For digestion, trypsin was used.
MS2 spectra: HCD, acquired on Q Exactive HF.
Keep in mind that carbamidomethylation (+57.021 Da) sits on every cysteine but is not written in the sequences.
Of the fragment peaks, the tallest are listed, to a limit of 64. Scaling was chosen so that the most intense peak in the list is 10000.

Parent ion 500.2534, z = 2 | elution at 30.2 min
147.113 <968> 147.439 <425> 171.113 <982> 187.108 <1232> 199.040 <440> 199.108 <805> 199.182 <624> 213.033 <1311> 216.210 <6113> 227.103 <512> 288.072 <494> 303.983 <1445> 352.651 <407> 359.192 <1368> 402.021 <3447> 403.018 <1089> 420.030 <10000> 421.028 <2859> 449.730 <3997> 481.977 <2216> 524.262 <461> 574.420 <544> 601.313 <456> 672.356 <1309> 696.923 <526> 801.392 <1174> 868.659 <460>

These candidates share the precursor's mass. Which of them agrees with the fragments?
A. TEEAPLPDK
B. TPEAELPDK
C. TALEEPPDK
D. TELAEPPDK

B, namely TPEAELPDK. Match counts for b and y ions: 3 for A, 7 for B, 3 for C and 3 for D.

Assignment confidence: almost certain
What each peak is: y1 147.113, y3 359.192, y5 601.313, y6 672.356, y7 801.392, y8²⁺ 449.730, b2 199.108, a2 171.113